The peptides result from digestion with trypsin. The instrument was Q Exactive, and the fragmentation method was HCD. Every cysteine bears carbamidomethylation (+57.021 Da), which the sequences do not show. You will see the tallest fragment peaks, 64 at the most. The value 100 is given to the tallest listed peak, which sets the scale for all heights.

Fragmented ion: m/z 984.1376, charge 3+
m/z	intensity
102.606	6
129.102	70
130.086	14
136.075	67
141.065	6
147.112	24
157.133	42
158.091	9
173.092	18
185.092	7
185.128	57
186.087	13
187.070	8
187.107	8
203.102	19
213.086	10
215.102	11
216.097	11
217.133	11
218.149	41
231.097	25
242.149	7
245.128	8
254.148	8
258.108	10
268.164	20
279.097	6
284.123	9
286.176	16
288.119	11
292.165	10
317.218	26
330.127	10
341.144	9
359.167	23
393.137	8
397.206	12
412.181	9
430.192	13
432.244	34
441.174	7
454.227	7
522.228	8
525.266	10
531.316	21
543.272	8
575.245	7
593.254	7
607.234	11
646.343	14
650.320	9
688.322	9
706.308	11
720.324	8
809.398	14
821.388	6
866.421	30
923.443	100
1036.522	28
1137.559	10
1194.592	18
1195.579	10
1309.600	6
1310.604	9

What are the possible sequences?
IATEGAYKPFNYTNADGTLGGYDVDVAK (confident, 99%)

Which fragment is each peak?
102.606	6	?
129.102	70	y(1)-H2O
130.086	14	y(1)-NH3
136.075	67	imm. Y
141.065	6	?
147.112	24	y(1)
157.133	42	a(2)
158.091	9	int NA-CO
173.092	18	int AT
185.092	7	?
185.128	57	b(2)
186.087	13	int NA
187.070	8	int EG
187.107	8	int DV-CO
203.102	19	int TE-CO
213.086	10	int TE-H2O
215.102	11	int DV
216.097	11	int TN
217.133	11	int PF-CO
218.149	41	y(2)
231.097	25	int TE
242.149	7	?
245.128	8	int PF
254.148	8	?
258.108	10	int EGA
268.164	20	b(3)-H2O
279.097	6	int YD
284.123	9	?
286.176	16	b(3)
288.119	11	int TEG
292.165	10	int YK
317.218	26	y(3)
330.127	10	int DVD
341.144	9	?
359.167	23	int PFN
393.137	8	int GGYD
397.206	12	b(4)-H2O
412.181	9	?
430.192	13	?
432.244	34	y(4)
441.174	7	?
454.227	7	b(5)-H2O
522.228	8	?
525.266	10	b(6)-H2O
531.316	21	y(5)
543.272	8	b(6)
575.245	7	?
593.254	7	?
607.234	11	?
646.343	14	y(6)
650.320	9	?
688.322	9	b(7)-H2O
706.308	11	?
720.324	8	?
809.398	14	y(7)
821.388	6	b(15)++
866.421	30	y(8)
923.443	100	y(9)
1036.522	28	y(10)
1137.559	10	y(11)
1194.592	18	y(12)
1195.579	10	y(22)-H2O++
1309.600	6	?
1310.604	9	?

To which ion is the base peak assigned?
Peak at m/z 923.443, assigned y(9): the last 9 residues (GGYDVDVAK), charge 1+.

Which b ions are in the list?
b2, b3, b6 and b15.